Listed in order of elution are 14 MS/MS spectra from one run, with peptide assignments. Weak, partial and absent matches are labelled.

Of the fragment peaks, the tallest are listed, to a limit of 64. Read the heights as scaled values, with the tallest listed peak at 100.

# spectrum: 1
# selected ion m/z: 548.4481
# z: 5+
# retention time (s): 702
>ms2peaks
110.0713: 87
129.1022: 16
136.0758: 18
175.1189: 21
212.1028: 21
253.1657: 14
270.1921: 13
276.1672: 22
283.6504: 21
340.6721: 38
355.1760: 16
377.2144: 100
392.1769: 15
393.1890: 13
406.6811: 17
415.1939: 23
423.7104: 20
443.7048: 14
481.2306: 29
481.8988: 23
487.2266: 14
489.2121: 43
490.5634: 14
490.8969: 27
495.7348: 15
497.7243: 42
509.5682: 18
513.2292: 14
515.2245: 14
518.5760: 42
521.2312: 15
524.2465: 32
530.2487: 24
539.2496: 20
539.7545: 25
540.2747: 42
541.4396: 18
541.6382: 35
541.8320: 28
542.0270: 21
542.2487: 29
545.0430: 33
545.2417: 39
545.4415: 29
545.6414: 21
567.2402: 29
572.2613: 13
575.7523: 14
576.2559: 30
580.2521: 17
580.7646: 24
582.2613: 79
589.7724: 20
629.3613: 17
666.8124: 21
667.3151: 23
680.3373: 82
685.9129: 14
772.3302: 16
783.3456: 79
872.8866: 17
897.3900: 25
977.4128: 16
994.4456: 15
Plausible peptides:
* LRKCQNCGSSTPGHTACPNCGT(-h2o)YTTR, probability 85%
Precursor mass error: +3.6 ppm
Bond coverage: 17 of 25
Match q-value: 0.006
Protein match: Large ribosomal subunit protein bL32 (rpmF, B2UMG0)
Residues: 27-52
Taxon: Akkermansia muciniphila
Neutral mass: 2737.204 Da
Fragment matches:
imm(H)	110.0713
imm(Y)	136.0758
y1	175.1189
internal-PN	212.1028
b2-NH3	253.1657
b2	270.1921
y2	276.1672
y6 2+	340.6721
y3	377.2144
y7 2+	392.1769
internal-TPGH	393.1890
b7-NH3 2+	415.1939
b7 2+	423.7104
b8-NH3 2+	443.7048
b9-NH3 2+	487.2266
y9-NH3 2+	489.2121
b14 3+	490.5634
b9 2+	495.7348
y9 2+	497.7243
b15 3+	524.2465
b10-H2O 2+	530.2487
b10 2+	539.2496
b10 2+ iso1	539.7545
y4	540.2747
prec-NH3 5+	545.0430
prec-NH3 5+ iso1	545.2417
prec-NH3 5+ iso2	545.4415
prec-NH3 5+ iso3	545.6414
b11-H2O 2+	580.7646
b17 3+	582.2613
b11 2+	589.7724
b5	629.3613
b13 2+	666.8124
b13 2+ iso1	667.3151
y6	680.3373
y15-NH3 2+	772.3302
y7	783.3456
b17 2+	872.8866
y8	897.3900
y9-NH3	977.4128
y9	994.4456

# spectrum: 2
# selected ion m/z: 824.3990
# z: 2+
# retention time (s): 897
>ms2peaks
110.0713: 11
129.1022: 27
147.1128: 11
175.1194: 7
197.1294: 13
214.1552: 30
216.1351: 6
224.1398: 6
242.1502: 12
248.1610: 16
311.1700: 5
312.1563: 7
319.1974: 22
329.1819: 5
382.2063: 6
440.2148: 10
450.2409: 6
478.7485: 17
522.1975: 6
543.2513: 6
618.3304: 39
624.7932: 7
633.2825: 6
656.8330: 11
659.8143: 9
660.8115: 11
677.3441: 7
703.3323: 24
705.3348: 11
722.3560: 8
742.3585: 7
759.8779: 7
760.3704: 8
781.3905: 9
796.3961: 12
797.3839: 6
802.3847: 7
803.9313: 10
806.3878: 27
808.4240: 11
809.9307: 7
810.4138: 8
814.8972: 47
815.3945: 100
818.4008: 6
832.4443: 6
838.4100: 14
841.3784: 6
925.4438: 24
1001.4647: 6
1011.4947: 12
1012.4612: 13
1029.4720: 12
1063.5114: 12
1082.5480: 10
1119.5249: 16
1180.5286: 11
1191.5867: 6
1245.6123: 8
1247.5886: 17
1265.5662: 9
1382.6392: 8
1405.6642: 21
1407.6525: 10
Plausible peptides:
* QISAGAGHSGYPAMATK via the M+1 peak, probability 90%
Bond coverage: 13 of 16
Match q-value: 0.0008
Protein match: Peptidase M60 domain-containing protein (Amuc_1514, B2ULE8)
Residues: 458-474
Taxon: Akkermansia muciniphila
Neutral mass: 1646.783 Da (M+1 peak)
Fragment matches:
imm(H)	110.0713
y1-H2O	129.1022
y1	147.1128
a2	214.1552
b2-H2O	224.1398
b2	242.1502
y2	248.1610
b3-H2O	311.1700
b3-NH3	312.1563
y3	319.1974
b3	329.1819
b4-H2O	382.2063
b5-NH3	440.2148
y4	450.2409
y6	618.3304
y14 2+	659.8143
y15 2+	703.3323
b8-NH3	705.3348
b8	722.3560
y16 2+	759.8779
y7	781.3905
prec-H2O 2+	814.8972
prec-NH3 2+	815.3945
y8	838.4100
y9	925.4438
b11-NH3	1012.4612
b11	1029.4720
y11	1119.5249
b13-NH3	1180.5286
y13	1247.5886
y15	1405.6642

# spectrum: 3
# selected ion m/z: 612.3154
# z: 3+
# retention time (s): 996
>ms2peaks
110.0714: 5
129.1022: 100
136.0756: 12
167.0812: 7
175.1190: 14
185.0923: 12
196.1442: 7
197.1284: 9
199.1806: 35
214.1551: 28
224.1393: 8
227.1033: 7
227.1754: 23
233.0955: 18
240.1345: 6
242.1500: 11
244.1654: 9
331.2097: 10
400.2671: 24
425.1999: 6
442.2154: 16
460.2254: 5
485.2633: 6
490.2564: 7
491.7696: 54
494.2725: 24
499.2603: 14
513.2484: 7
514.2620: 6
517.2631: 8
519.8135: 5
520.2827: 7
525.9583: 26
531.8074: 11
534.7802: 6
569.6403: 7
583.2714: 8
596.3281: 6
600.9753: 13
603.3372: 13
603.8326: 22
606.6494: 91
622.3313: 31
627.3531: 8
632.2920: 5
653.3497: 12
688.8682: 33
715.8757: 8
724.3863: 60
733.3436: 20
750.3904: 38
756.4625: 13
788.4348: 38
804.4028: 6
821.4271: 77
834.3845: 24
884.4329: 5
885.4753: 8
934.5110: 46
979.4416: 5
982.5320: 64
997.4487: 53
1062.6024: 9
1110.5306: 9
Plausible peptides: no reliable match
Neutral mass: 1833.924 Da

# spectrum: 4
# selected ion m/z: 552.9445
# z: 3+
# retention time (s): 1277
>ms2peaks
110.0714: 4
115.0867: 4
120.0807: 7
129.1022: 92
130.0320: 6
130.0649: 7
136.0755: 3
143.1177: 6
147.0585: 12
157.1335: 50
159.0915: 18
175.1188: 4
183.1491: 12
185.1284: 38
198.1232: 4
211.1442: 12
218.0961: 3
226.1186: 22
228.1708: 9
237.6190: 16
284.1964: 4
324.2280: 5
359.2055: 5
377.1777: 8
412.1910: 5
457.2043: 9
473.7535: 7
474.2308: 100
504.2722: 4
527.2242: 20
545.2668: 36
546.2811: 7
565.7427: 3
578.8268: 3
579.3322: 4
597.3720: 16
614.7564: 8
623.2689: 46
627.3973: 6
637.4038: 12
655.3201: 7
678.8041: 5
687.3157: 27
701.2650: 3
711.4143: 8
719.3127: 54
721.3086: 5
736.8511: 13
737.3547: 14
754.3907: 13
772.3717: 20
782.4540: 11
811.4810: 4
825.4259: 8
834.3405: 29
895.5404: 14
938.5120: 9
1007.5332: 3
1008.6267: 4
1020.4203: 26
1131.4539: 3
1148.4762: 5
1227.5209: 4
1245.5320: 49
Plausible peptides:
* LAVKPQWDC(pam)APSRD, probability 90%
Precursor mass error: +1.6 ppm
Bond coverage: 11 of 13
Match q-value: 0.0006
Protein match: Sulfatase (Amuc_1033, B2UQX4)
Residues: 568-581
Taxon: Akkermansia muciniphila
Neutral mass: 1655.812 Da
Fragment matches:
a2	157.1335
imm(W)	159.0915
b2	185.1284
internal-PQ-CO	198.1232
internal-PQ	226.1186
internal-VK	228.1708
y4 2+	237.6190
b3	284.1964
y3	377.1777
y4-NH3	457.2043
y4	474.2308
internal-PQWD	527.2242
y5	545.2668
y9-H2O 2+	565.7427
y10-NH3 2+	614.7564
y10 2+	623.2689
b6	637.4038
y11-NH3 2+	678.8041
y11 2+	687.3157
y6	719.3127
y12 2+	736.8511
y12 2+ iso1	737.3547
y13 2+	772.3717
y7	834.3405
b8	938.5120
y8	1020.4203
y9-NH3	1131.4539
y9	1148.4762
y10-H2O	1227.5209
y10	1245.5320

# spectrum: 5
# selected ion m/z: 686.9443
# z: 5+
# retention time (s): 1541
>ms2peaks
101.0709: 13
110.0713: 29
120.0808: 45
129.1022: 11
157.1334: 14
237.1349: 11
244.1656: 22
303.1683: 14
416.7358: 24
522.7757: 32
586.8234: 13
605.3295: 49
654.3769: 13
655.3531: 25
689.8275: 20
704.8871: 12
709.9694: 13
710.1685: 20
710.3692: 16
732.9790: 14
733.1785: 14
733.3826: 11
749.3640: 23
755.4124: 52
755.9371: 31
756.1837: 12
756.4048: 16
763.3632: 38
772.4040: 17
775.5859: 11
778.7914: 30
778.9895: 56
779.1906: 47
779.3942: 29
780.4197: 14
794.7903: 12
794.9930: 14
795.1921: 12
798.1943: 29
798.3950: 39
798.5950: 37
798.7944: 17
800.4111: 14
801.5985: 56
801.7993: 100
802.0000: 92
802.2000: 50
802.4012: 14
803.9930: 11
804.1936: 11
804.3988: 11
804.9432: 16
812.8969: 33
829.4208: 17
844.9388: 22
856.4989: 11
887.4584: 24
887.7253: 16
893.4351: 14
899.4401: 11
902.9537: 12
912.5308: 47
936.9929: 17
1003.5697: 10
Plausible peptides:
* ACILTGRHSHMNGFVFNGQRPLDGSQPTYPK via the M+2 peak, probability 90%
Bond coverage: 8 of 30
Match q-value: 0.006
Protein match: Sulfatase (Amuc_1074, B2UR15)
Residues: 86-116
Taxon: Akkermansia muciniphila
Neutral mass: 3429.685 Da (M+2 peak)
Fragment matches:
imm(Q)	101.0709
imm(H)	110.0713
imm(F)	120.0808
y1-H2O	129.1022
y2	244.1656
y5 2+	303.1683
y5	605.3295
b13 2+	689.8275
y6	733.3826
b14 2+	763.3632
y14 2+	772.4040
b15 2+	812.8969
y15 2+	829.4208
b25 3+	899.4401
y16 2+	902.9537

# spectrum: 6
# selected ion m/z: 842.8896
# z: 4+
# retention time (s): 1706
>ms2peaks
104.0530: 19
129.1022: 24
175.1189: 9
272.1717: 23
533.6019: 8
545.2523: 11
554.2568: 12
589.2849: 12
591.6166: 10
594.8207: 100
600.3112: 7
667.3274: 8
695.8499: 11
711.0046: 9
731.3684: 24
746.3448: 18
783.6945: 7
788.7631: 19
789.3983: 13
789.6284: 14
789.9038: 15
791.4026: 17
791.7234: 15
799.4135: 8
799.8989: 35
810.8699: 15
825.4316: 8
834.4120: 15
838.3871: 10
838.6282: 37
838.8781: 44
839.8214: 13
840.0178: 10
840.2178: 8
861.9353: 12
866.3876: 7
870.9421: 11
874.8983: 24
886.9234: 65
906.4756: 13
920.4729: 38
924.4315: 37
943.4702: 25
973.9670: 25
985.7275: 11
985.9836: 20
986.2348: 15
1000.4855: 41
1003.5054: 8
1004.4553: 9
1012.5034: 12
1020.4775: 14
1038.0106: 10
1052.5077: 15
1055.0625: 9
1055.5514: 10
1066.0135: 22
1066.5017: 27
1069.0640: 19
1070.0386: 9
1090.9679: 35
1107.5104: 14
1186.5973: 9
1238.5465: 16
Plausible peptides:
* GTIRGDFGTDSMMNIC(pam)HASDSRESAAVELAR, probability 40%
Neutral mass: 3367.529 Da
Fragment matches:
imm(M)	104.0530
y1	175.1189
y15 3+	533.6019
b11-H2O 2+	545.2523
b11 2+	554.2568
y16 3+	591.6166
y11 2+	594.8207
b6	600.3112
y18 3+	667.3274
y13 2+	695.8499
y19 3+	711.0046
y14 2+	731.3684
y21 3+	783.6945
y15 2+	799.8989
prec-H2O 4+	838.3871
prec-NH3 4+	838.6282
prec-NH3 4+ iso1	838.8781
y16 2+	886.9234
y17 2+	943.4702
y18 2+	1000.4855
b10	1020.4775
y19 2+	1066.0135
b20 2+	1090.9679
b11	1107.5104
b12	1238.5465

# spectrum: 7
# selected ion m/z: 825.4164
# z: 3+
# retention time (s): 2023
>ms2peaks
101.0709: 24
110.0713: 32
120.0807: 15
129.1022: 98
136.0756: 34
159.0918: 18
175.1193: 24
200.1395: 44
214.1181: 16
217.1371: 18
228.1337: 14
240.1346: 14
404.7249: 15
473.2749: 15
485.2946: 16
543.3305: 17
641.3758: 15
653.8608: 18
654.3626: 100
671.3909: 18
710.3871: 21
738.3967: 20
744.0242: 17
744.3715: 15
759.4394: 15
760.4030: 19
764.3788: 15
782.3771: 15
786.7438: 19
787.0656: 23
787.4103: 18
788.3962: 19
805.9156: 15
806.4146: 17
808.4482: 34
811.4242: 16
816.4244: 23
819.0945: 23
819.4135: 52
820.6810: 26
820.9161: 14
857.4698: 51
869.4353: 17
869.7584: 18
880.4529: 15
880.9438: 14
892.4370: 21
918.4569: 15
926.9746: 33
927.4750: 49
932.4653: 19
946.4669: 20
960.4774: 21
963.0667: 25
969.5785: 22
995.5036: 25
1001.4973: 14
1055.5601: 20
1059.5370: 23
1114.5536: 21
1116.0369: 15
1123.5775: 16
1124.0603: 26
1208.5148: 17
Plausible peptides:
* DFIRDMISDDLASGKHQAPVTR via the M+2 peak, probability 60%
Neutral mass: 2473.227 Da (M+2 peak)
Fragment matches:
imm(Q)	101.0709
imm(H)	110.0713
imm(F)	120.0807
y1	175.1193
y4-NH3 2+	228.1337
y7 2+	404.7249
y5	543.3305
y6-NH3	654.3626
y6	671.3909
y7	808.4482
b16-H2O 2+	892.4370
b8-H2O	960.4774
b10	1208.5148

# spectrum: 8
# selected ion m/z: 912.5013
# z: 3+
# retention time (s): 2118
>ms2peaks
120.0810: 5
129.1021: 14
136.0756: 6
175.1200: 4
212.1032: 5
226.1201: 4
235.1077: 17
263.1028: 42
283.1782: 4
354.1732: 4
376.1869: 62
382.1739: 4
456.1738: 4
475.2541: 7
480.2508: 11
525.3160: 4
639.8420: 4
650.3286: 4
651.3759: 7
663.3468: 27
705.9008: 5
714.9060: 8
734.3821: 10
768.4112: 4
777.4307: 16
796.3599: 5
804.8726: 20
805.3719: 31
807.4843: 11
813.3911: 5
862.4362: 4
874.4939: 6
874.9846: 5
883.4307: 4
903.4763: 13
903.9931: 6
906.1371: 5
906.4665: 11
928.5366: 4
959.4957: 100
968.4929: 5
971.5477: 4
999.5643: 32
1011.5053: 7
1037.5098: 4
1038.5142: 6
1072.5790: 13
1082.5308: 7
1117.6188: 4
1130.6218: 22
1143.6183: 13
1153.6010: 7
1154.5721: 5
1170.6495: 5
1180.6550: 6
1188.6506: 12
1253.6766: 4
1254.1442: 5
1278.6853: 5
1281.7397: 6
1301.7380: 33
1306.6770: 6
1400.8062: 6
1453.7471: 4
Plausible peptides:
* DFLVPSRLAPGKFYALPQAPQQYK via the M+1 peak, probability 99%
Bond coverage: 13 of 23
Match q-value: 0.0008
Protein match: Aspartate--tRNA(Asp/Asn) ligase (aspS, B2UKU7)
Residues: 184-207
Taxon: Akkermansia muciniphila
Neutral mass: 2734.482 Da (M+1 peak)
Fragment matches:
imm(F)	120.0810
y1-H2O	129.1021
imm(Y)	136.0756
internal-PQ	226.1201
a2	235.1077
b2	263.1028
internal-PGK	283.1782
b3	376.1869
internal-FYA	382.1739
b4	475.2541
y8 2+	480.2508
internal-PSRLA	525.3160
internal-PQAPQQ	650.3286
y5	663.3468
b13-H2O 2+	705.9008
b13 2+	714.9060
y6	734.3821
y7	862.4362
b8	928.5366
y8	959.4957
b9	999.5643
y9	1072.5790
y20 2+	1130.6218
y10	1143.6183
b12	1281.7397
y11	1306.6770
y12	1453.7471

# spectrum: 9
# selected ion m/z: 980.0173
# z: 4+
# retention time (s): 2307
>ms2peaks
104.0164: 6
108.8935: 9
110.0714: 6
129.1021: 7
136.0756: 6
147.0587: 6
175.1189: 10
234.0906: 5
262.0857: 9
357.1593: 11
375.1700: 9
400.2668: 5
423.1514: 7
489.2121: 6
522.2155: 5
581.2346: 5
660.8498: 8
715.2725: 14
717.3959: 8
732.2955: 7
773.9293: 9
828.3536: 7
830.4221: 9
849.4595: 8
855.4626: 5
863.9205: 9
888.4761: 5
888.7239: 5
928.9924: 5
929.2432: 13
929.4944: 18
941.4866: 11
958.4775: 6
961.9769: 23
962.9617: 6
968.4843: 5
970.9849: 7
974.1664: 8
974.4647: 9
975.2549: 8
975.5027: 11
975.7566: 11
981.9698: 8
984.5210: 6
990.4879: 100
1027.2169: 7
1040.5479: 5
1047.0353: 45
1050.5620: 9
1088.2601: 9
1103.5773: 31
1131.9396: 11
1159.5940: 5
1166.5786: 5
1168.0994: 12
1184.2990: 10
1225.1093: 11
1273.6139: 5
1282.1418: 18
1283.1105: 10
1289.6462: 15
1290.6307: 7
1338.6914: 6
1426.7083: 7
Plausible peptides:
* GLIRETSLSPEHLIYPVFVHEGTGNQPIPSLPGCTR via the M+2 peak, probability 50%
Neutral mass: 3916.040 Da (M+2 peak)
Fragment matches:
imm(H)	110.0714
imm(Y)	136.0756
y1	175.1189
b12 2+	660.8498
b13 2+	717.3959
b14 2+	773.9293
y8	830.4221
b15 2+	855.4626
prec-NH3 4+	975.2549
prec-NH3 4+ iso1	975.5027
prec-NH3 4+ iso2	975.7566
y10	1040.5479
y21 2+	1103.5773
y24-NH3 2+	1289.6462

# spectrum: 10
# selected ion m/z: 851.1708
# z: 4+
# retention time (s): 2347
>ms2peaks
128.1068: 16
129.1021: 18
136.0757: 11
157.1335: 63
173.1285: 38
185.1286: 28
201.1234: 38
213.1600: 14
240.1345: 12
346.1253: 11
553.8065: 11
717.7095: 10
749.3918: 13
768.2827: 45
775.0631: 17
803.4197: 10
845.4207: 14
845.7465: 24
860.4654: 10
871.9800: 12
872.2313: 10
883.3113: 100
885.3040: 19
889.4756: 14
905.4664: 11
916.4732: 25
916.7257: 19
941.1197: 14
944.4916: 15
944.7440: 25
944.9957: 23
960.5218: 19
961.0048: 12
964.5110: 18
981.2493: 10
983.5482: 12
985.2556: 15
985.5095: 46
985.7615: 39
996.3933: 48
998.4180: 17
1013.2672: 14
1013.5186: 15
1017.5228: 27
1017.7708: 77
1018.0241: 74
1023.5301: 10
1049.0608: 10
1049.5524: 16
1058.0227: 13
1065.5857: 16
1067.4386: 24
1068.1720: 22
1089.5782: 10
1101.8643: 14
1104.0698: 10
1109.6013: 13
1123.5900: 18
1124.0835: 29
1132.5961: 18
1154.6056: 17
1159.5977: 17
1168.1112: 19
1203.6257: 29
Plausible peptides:
* VTGYTLEGHAKDGIIHLINSGSAALDGCM(ox)ACT(-h2o)GK, probability 35%
Neutral mass: 3400.654 Da
Fragment matches:
y1-H2O	129.1021
imm(Y)	136.0757
a2	173.1285
b2	201.1234
b3-H2O	240.1345
y8	768.2827
y9	883.3113
y10	996.3933
y11	1067.4386
b22-H2O 2+	1123.5900
b22-NH3 2+	1124.0835
b22 2+	1132.5961
b23-NH3 2+	1159.5977
b23 2+	1168.1112
b24 2+	1203.6257

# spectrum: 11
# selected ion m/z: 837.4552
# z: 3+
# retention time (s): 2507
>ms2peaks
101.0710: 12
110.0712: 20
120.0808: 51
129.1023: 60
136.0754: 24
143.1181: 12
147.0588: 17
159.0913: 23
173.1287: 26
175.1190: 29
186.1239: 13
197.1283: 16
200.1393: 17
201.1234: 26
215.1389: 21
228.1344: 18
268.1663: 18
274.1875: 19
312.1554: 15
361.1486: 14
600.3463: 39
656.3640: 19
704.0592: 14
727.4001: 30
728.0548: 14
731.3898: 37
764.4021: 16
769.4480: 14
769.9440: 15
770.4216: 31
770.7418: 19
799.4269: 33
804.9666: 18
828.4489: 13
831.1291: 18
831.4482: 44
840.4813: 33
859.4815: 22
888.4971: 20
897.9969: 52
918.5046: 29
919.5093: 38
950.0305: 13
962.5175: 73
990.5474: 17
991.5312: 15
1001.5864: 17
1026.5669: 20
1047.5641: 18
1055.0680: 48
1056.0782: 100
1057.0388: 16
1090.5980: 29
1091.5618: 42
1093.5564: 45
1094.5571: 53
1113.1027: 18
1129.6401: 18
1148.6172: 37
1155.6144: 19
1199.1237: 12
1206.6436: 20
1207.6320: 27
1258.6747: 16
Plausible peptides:
* LSEAGKEDAALLGHMMLAVGRIAR via the M+1 peak, probability 90%
Bond coverage: 12 of 23
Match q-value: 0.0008
Protein match: Histidine triad (HIT) protein (Amuc_0268, B2UMG2)
Residues: 50-73
Taxon: Akkermansia muciniphila
Neutral mass: 2509.344 Da (M+1 peak)
Fragment matches:
imm(H)	110.0712
a2	173.1287
y1	175.1190
b2	201.1234
internal-AVG	228.1344
b3-H2O	312.1554
y12 2+	656.3640
y21 3+	727.4001
y14 2+	769.4480
y14 2+ iso1	769.9440
y23 3+	799.4269
y15 2+	804.9666
prec-NH3 3+	831.4482
y16 2+	840.4813
y17 2+	897.9969
y18 2+	962.5175
y19 2+	1026.5669
y20 2+	1055.0680
y21 2+	1090.5980

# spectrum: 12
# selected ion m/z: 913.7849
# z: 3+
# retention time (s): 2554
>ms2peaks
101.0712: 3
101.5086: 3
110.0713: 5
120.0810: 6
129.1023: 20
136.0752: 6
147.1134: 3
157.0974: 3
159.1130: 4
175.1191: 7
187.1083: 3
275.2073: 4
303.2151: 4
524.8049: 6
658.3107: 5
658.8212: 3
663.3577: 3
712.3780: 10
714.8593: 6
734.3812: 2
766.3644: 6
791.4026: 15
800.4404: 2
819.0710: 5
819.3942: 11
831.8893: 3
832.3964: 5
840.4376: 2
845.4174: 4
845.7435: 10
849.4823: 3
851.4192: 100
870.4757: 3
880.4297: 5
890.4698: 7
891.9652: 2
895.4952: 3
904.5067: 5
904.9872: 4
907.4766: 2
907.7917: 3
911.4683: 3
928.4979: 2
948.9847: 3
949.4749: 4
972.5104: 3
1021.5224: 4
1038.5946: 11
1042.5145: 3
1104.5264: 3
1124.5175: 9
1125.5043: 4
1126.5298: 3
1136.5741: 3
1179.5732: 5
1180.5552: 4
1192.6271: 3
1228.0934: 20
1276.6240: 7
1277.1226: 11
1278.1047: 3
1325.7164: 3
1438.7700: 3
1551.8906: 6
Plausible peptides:
* VSPPSSTADRVEQFLCMVGSQSEKR via the M+1 peak, probability 90%
Bond coverage: 12 of 24
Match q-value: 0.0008
Protein match: DEAD-box ATP-dependent RNA helicase RhpA (Amuc_0015, B2UL73)
Residues: 212-236
Taxon: Akkermansia muciniphila
Neutral mass: 2738.333 Da (M+1 peak)
Fragment matches:
imm(Q)	101.0712
imm(F)	120.0810
a2	159.1130
y1	175.1191
b2	187.1083
y2	303.2151
y6	734.3812
y7	791.4026
y23 3+	851.4192
y24 3+	880.4297
y8	890.4698
y16 2+	948.9847
y9	1021.5224
y10	1124.5175
y21 2+	1179.5732
y22 2+	1228.0934
y23 2+	1276.6240
y23 2+ iso1	1277.1226

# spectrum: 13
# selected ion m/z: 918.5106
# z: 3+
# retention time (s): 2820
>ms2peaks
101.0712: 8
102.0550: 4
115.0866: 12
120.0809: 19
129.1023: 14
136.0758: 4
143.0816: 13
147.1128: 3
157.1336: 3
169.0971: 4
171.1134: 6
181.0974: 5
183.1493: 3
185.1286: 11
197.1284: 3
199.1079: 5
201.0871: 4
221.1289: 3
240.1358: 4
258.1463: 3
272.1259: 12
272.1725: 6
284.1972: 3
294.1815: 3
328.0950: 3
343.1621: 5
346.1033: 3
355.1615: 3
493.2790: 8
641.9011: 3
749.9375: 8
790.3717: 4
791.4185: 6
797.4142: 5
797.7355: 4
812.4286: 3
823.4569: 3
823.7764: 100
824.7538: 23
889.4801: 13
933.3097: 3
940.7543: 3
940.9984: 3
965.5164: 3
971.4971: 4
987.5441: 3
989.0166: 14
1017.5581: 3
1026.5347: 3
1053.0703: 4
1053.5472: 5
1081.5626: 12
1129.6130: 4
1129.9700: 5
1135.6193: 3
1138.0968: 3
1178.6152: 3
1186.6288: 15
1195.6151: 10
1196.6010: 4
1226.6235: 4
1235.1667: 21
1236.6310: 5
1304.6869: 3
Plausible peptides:
* LAVPPIGQPCYDSENRLVGIVLGVSR via the M+1 peak, probability 90%
Bond coverage: 8 of 25
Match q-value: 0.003
Protein match: PDZ/DHR/GLGF domain protein (Amuc_0461, B2UNI7)
Residues: 157-182
Taxon: Akkermansia muciniphila
Neutral mass: 2752.510 Da (M+1 peak)
Fragment matches:
imm(Q)	101.0712
imm(E)	102.0550
imm(Y)	136.0758
a2	157.1336
b2	185.1286
b3	284.1972
internal-VPP	294.1815
internal-PPIGQ	493.2790
y12 2+	641.9011
y14 2+	749.9375
y18 2+	989.0166
b20-NH3 2+	1053.5472
y20 2+	1081.5626
y21 2+	1138.0968
y22 2+	1186.6288

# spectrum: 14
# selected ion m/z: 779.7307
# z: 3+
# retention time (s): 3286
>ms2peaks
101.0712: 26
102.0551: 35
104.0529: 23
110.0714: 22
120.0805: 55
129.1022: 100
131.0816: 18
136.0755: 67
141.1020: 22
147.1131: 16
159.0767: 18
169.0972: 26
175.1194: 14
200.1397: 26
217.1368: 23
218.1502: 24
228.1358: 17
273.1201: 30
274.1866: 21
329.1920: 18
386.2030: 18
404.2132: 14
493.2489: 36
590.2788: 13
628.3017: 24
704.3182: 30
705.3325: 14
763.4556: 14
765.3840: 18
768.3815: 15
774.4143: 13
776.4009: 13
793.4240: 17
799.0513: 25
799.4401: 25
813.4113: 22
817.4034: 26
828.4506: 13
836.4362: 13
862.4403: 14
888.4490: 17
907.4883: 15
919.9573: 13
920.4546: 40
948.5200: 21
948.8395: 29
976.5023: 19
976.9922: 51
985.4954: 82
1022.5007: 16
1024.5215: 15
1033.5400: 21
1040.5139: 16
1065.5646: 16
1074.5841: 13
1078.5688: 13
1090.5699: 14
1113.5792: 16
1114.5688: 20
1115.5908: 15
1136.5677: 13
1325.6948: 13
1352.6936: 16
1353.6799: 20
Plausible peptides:
* SANLLDVAFSLAGAPALNADADAK, carrying a sodium ion in place of a proton (+21.982 Da) at an undetermined site, probability 90%
Protein match: Uncharacterized protein (Amuc_1599, B2ULN2)
Residues: 342-365
Taxon: Akkermansia muciniphila
Neutral mass: 2336.170 Da
Fragment matches:
imm(F)	120.0805
y1-H2O	129.1022
a2	131.0816
y1	147.1131
b2	159.0767
y2-H2O	200.1397
y2	218.1502
b3	273.1201
b4	386.2030
y4	404.2132
y10 2+	493.2489
y6	590.2788
y7	704.3182
y8	817.4034
y9	888.4490
y19 2+	919.9573
y20 2+	976.5023
y10	985.4954
b10-H2O	1022.5007
y21-NH3 2+	1024.5215
b10	1040.5139
b11-NH3	1136.5677
b14	1352.6936

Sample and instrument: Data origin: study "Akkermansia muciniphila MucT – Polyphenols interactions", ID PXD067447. Source species: Akkermansia muciniphila ATCC BAA-835. Sample details: strain: MucT (ATCC BAA-835); material: cells; medium: basal medium; treatment: vehicle control; time: 12 h. The peptides result from digestion with trypsin. Measured on Orbitrap Exploris 480 (HCD).